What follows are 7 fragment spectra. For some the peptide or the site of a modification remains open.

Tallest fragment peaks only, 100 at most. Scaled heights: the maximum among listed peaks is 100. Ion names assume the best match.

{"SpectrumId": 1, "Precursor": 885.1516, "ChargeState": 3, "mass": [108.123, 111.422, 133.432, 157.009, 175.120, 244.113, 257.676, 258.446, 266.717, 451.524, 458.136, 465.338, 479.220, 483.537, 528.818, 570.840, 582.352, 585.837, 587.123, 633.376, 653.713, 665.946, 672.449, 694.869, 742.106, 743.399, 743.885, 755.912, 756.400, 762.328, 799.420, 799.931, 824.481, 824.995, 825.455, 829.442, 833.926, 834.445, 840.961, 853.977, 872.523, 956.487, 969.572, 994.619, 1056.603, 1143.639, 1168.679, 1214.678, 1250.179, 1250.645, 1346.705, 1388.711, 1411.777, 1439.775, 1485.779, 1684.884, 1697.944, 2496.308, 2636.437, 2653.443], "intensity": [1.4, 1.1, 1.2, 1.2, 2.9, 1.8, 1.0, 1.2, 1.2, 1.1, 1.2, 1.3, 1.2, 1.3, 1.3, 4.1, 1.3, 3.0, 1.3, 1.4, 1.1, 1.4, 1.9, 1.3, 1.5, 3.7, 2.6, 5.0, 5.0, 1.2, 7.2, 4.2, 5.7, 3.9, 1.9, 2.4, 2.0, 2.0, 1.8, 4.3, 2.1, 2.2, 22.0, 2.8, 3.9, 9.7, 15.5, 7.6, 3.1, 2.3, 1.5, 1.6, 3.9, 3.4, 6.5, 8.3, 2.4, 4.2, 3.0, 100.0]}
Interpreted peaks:
175.120 → y1+ +R
672.449 → y6+
872.523 → y8+ +EA
969.572 → y9+ +P
1056.603 → y10+ +S
1143.639 → y11+ +S
1214.678 → y12+ +A
1388.711 → y13+ +C[Propionamide]
694.869 → y13++
1485.779 → y14+ +P
743.399 → y14++
994.619 → b7+
1168.679 → b8+ +C[Propionamide]
633.376 → b9++ +P
1439.775 → b10+ +C[Propionamide]
755.912 → b11++ +A
799.420 → b12++ +S
1684.884 → b13+ +S
833.926 → b13-H2O++
1411.777 → a10+
2653.443 → p+
Suggested sequence: [TMT6plex]-GLRPEVIC[Propionamide]PC[Propionamide]ASSPEALTVAIR
Estimated confidence: 0.90
Mass error: +1.3 ppm | Bonds covered: 10 of 21

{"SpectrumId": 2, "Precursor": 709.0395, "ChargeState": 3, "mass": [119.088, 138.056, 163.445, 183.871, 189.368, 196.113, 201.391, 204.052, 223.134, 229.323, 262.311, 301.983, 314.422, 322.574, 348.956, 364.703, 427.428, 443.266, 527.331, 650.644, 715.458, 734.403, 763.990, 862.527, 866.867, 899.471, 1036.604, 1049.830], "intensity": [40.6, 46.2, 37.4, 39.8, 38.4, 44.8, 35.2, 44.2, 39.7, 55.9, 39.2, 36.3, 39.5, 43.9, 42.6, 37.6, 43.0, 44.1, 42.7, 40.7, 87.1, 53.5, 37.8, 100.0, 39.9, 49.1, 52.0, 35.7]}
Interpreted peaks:
734.403 → y4+
715.458 → b5+
862.527 → b6+ +F
Suggested sequence: [TMT6plex]-ASLTLFC[Propionamide]PEEGDWK[TMT6plex]
Estimated confidence: 0.60

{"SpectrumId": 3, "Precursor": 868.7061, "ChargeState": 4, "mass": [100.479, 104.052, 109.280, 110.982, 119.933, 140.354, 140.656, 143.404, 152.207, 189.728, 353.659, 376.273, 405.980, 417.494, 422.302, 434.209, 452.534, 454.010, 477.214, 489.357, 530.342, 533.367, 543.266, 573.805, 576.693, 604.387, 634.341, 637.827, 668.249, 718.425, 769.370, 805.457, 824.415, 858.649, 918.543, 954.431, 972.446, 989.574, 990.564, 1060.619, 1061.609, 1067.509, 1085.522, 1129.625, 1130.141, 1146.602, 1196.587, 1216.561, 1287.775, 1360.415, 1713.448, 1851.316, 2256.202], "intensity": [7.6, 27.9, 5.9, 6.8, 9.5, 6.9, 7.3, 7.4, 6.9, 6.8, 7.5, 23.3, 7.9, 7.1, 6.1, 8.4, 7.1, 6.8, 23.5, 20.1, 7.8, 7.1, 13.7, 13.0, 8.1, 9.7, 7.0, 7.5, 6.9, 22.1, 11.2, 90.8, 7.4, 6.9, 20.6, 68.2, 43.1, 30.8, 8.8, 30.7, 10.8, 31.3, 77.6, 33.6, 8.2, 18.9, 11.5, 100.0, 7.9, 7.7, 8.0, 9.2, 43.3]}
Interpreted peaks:
376.273 → y1+ +K[TMT6plex]
489.357 → y2+ +L
604.387 → y3+ +D
718.425 → y4+ +N
805.457 → y5+ +S
918.543 → y6+ +I
989.574 → y7+ +A
1060.619 → y8+ +A
2256.202 → y19+
972.446 → b8+
1085.522 → b9+ +L
1216.561 → b10+ +M
954.431 → b8-H2O+
1067.509 → b9-H2O+
104.052 → imm. M
Suggested sequence: [TMT6plex]-SYSSSSGSLMPSLENLDLSQVAAISNDLK[TMT6plex]
Estimated confidence: 0.90
Mass error: +2.8 ppm | Bonds covered: 11 of 28

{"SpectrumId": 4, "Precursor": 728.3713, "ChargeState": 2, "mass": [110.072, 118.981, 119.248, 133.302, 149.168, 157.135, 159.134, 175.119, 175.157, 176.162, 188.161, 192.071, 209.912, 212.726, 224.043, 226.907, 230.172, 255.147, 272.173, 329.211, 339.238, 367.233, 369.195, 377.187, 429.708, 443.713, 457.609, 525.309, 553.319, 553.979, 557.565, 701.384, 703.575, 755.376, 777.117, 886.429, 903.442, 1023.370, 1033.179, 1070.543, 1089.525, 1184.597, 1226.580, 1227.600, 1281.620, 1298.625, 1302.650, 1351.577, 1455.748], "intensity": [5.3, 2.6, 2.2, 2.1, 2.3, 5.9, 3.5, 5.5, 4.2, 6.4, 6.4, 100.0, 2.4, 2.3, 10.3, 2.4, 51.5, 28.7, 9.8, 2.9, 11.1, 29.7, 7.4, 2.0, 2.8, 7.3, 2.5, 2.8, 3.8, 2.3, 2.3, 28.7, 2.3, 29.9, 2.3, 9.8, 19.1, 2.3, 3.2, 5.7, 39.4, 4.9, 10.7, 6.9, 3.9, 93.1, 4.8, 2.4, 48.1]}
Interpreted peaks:
175.119 → y1+ +R
272.173 → y2+ +P
701.384 → y6+
903.442 → y8+ +SD
1089.525 → y9+ +W
367.233 → b1+ +[TMT6plex]-H
553.319 → b2+ +W
755.376 → b4+ +SD
886.429 → b5+ +M
443.713 → b5++
1070.543 → b7+ +LA
1184.597 → b8+ +N
255.147 → y2-NH3+
369.195 → y3-NH3+
339.238 → a1+
1455.748 → p+
110.072 → imm. H
230.172 → tag ion
Suggested sequence: [TMT6plex]-HWSDMLANPR
Estimated confidence: 0.99
Mass error: -0.8 ppm | Bonds covered: 7 of 9

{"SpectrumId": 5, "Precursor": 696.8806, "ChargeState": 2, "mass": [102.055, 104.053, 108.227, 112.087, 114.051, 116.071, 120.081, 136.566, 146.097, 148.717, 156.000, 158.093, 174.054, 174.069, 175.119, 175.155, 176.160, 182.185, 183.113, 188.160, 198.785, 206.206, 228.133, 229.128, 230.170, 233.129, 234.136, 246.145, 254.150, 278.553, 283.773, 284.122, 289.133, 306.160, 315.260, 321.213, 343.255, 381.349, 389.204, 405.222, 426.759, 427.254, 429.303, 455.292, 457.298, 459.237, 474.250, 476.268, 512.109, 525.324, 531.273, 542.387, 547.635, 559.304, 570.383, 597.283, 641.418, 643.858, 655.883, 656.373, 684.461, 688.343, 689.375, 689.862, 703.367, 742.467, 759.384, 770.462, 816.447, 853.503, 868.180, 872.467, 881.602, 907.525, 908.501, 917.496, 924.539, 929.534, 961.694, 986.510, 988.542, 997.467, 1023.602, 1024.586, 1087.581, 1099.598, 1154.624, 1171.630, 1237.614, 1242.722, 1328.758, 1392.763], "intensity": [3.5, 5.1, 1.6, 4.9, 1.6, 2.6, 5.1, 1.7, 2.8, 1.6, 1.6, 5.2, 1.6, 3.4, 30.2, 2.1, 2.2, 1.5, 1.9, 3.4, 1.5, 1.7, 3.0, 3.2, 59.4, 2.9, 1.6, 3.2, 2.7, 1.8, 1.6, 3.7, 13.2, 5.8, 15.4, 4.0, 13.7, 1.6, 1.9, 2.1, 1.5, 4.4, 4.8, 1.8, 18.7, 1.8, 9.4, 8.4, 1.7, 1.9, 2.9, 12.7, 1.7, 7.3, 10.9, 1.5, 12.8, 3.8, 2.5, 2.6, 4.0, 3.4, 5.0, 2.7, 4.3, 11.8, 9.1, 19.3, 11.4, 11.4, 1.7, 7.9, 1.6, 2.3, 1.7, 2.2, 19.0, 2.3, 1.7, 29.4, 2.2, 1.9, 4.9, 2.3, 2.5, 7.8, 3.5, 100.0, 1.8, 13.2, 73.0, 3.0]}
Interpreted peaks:
175.119 → y1+ +R
306.160 → y2+ +M
476.268 → y4+ +AV
343.255 → b1+ +[TMT6plex]-I
457.298 → b2+ +N
570.383 → b3+ +I
641.418 → b4+ +A
770.462 → b5+ +E
917.496 → b6+ +M[Oxidation]
988.542 → b7+ +A
158.093 → y1-NH3+
289.133 → y2-NH3+
459.237 → y4-NH3+
559.304 → y5-CH4SO+
688.343 → y6-CH4SO+
759.384 → y7-CH4SO+
872.467 → y8-CH4SO+
986.510 → y9-CH4SO+
853.503 → b6-CH4SO+
924.539 → b7-CH4SO+
1023.602 → b8-CH4SO+
315.260 → a1+
429.303 → a2+
542.387 → a3+
742.467 → a5+
1392.763 → p+
102.055 → imm. E
104.053 → imm. M
112.087 → imm. R-NH3
230.170 → tag ion
Suggested sequence: [TMT6plex]-INIAEM[Oxidation]AVMR
Estimated confidence: 0.99
Mass error: -0.1 ppm | Bonds covered: 9 of 9

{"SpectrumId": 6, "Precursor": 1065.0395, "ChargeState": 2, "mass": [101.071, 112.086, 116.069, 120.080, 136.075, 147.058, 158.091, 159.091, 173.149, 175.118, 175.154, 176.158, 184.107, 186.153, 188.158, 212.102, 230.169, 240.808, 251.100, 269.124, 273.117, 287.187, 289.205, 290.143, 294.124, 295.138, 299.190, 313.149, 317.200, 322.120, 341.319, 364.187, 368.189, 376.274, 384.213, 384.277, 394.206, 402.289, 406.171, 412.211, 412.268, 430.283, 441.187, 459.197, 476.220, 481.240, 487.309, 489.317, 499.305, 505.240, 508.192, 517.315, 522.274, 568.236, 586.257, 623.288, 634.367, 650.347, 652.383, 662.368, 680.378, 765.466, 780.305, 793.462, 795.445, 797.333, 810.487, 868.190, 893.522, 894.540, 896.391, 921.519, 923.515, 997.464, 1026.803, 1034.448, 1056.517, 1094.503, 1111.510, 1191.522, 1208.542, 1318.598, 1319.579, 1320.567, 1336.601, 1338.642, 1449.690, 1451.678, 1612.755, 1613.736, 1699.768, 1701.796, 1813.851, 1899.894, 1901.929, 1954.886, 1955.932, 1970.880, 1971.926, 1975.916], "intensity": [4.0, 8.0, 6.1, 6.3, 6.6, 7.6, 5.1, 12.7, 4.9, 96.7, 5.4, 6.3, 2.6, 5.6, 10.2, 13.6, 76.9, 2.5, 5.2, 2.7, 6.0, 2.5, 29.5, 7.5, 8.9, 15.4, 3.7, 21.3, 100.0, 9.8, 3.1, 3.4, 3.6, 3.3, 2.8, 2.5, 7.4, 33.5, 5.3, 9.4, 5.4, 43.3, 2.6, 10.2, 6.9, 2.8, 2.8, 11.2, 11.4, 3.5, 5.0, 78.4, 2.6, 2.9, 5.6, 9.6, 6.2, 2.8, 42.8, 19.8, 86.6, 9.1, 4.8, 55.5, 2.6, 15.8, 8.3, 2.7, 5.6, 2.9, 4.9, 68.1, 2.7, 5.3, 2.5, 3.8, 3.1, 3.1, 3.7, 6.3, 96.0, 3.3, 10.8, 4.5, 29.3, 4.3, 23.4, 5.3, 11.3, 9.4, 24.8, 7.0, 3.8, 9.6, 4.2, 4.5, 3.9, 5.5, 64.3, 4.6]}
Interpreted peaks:
175.118 → y1+ +R
290.143 → y2+ +D
476.220 → y3+ +W
623.288 → y4+ +F
797.333 → y5+ +C[Propionamide]
896.391 → y6+ +V
997.464 → y7+ +T
1208.542 → y9+ +PN
1336.601 → y10+ +Q
1449.690 → y11+ +I
1612.755 → y12+ +Y
1699.768 → y13+ +S
317.200 → b1+ +[TMT6plex]-S
430.283 → b2+ +I
517.315 → b3+ +S
680.378 → b4+ +Y
793.462 → b5+ +I
921.519 → b6+ +Q
158.091 → y1-NH3+
273.117 → y2-NH3+
459.197 → y3-NH3+
780.305 → y5-NH3+
1191.522 → y9-NH3+
1318.598 → y10-H2O+
1319.579 → y10-NH3+
412.268 → b2-H2O+
499.305 → b3-H2O+
662.368 → b4-H2O+
289.205 → a1+
402.289 → a2+
489.317 → a3+
652.383 → a4+
765.466 → a5+
893.522 → a6+
1056.517 → p-NH3++
184.107 → int PN-CO
212.102 → int PN
251.100 → int SY
294.124 → int C[Propionamide]F-CO
295.138 → int PNT-H2O
313.149 → int PNT
322.120 → int C[Propionamide]F
364.187 → int ISY
586.257 → int PNTVC[Propionamide]
101.071 → imm. Q
112.086 → imm. R-NH3
120.080 → imm. F
136.075 → imm. Y
159.091 → imm. W
230.169 → tag ion
Suggested sequence: [TMT6plex]-SISYIQPNTVC[Propionamide]FWDR
Estimated confidence: 0.99
Mass error: +1.4 ppm | Bonds covered: 13 of 14

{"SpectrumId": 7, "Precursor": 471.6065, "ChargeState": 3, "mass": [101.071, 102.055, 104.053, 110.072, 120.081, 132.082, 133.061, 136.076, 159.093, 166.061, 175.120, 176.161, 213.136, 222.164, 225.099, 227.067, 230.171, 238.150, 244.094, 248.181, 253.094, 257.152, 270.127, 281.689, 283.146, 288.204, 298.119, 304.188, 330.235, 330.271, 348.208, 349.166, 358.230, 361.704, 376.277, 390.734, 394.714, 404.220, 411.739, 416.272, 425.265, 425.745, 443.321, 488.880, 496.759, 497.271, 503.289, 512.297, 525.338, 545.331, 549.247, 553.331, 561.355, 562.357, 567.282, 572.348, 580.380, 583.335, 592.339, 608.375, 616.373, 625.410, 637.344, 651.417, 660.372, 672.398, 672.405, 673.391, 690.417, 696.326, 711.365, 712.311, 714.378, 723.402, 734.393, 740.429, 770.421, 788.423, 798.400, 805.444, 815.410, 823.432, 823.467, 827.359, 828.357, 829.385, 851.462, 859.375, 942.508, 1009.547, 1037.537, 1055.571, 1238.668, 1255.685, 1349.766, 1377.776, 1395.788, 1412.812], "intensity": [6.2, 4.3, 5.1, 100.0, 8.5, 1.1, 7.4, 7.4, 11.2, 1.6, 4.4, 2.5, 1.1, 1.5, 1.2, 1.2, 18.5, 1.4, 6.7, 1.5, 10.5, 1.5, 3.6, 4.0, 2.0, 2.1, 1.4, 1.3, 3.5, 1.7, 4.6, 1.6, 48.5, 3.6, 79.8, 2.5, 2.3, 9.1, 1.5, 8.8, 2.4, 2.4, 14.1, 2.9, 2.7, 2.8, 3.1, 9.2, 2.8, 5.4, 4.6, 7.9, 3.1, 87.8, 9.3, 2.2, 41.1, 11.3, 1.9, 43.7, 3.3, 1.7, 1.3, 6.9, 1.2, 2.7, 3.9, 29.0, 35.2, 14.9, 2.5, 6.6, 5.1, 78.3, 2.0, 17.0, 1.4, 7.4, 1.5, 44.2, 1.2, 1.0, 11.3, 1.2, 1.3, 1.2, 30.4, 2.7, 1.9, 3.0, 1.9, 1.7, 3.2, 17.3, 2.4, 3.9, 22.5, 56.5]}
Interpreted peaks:
376.277 → y1+ +K[TMT6plex]
562.357 → y2+ +W
690.417 → y3+ +Q
805.444 → y4+ +D
942.508 → y5+ +H
358.230 → b1+ +[TMT6plex]-Q
608.375 → b3+ +IH
723.402 → b4+ +D
851.462 → b5+ +Q
1037.537 → b6+ +W
545.331 → y2-NH3+
672.405 → y3-H2O+
673.391 → y3-NH3+
788.423 → y4-NH3+
394.714 → y4-NH3++
330.235 → a1+
443.321 → a2+
580.380 → a3+
823.467 → a5+
1009.547 → a6+
1412.812 → p+
225.099 → int HD-CO
244.094 → int DQ
253.094 → int HD
101.071 → imm. Q
110.072 → imm. H
159.093 → imm. W
230.171 → tag ion
Suggested sequence: [TMT6plex]-QIHDQWK[TMT6plex]
Estimated confidence: 0.99
Mass error: -0.1 ppm | Bonds covered: 6 of 6

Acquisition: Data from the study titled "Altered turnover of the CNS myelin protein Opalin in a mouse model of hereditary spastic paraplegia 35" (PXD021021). Sampled organism(s): Mus musculus. The digesting enzyme was trypsin. The instrument used was LTQ Orbitrap Velos. Multiply charged fragments may be listed at their singly charged m/z, since the data were charge-deconvoluted.